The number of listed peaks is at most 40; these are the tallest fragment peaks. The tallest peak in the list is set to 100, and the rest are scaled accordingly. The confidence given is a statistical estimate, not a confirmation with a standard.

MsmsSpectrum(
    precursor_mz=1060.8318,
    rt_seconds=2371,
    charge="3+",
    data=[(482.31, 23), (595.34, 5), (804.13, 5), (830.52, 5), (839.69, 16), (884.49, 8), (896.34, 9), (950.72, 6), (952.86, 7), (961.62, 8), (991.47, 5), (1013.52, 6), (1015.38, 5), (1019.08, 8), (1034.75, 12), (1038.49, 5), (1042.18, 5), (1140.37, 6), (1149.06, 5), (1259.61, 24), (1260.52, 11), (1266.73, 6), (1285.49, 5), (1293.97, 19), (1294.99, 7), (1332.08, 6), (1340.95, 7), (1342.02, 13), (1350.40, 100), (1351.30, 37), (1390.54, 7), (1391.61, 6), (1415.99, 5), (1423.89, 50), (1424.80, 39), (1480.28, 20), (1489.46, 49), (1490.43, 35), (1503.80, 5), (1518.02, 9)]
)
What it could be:
- VIAETGAGQHGVATATAAALMDMEC[Carbamidomethyl]EIFMGK (strong)
PTMs: carbamidomethylation on C25
Formula: C134H218N36O45S4
Precursor error: -0.8 ppm
Explained intensity: 65%
Bonds covered: 12 of 30
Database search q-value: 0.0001
Precursor neutral mass: 3179.474 Da
Ions assigned: [(1350.40, "b27 2+"), (1423.89, "b28 2+"), (1489.46, "b29 2+"), (1259.61, "y10"), (482.31, "y4"), (1480.28, "b29-H2O 2+"), (1293.97, "b26 2+"), (839.69, "b19 2+"), (1260.52, "y10 isotope"), (1518.02, "b30 2+"), (896.34, "b20 2+"), (884.49, "y7"), (961.62, "b21 2+"), (1019.08, "b22 2+"), (1390.54, "y11"), (1013.52, "y8"), (1391.61, "y11 isotope"), (804.13, "b18 2+"), (1503.80, "y12"), (1149.06, "b24 2+"), (830.52, "b19-H2O 2+"), (595.34, "y5")]

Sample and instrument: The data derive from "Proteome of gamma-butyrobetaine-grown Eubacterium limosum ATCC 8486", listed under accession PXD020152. Sample source (organism): Eubacterium limosum. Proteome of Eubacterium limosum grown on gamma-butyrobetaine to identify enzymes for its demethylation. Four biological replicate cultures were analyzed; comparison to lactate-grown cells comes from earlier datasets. Sample conditions: strain: ATCC 8486; genome: CP019962.1; material: cells; treatment: gamma-butyrobetaine as growth substrate; dose: 50 mM; medium: defined anaerobic low salt medium. The digestion used trypsin. Data were collected on Orbitrap Fusion. Fragment tolerance: 0.5 m/z.